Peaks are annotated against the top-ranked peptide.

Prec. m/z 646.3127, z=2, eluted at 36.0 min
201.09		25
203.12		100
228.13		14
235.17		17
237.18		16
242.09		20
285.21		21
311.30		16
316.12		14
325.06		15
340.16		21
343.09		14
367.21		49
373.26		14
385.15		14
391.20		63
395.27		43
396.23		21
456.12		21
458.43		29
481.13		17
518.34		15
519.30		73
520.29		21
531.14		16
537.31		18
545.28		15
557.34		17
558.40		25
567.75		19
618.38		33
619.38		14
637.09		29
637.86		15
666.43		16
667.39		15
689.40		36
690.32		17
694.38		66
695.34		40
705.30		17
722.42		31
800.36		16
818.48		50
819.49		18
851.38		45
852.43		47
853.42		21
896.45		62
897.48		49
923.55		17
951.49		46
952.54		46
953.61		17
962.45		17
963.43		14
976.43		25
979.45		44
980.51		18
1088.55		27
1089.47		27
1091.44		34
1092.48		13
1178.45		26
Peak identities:
- b2, 201.09
- y2, 237.18
- b3, 316.12
- b4, 373.26
- y4, 391.20
- y5, 519.30
- y5 M+1, 520.29
- y6, 618.38
- y6 M+1, 619.38
- y7, 689.40
- y7 M+1, 690.32
- y8, 818.48
- y8 M+1, 819.49
- y10, 976.43
- y11, 1091.44
- y11 M+1, 1092.48
- y12, 1178.45
Ranked matches:
1) LSDGTEAVKPGSM	near certain
Formula: C53H90N14O21S
Precursor error: -1.3 ppm
Share of listed intensity explained: 28%
Bonds covered: 10 of 12
Precursor neutral mass: 1290.611 Da
Order not fixed by the main ion series: P10-G11, S12-M13

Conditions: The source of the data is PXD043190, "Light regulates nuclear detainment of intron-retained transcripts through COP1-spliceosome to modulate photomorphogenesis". Organism: Arabidopsis thaliana. Recorded for this sample: genotype: DCS5 overexpression (YFP tag); treatment: immunoprecipitation bait DCS5 (YFP tag). Digestion was done with trypsin. Peptides were fragmented with HCD and the spectra were recorded on Orbitrap Fusion. Low-resolution MS/MS; allow 0.5 m/z on fragment masses.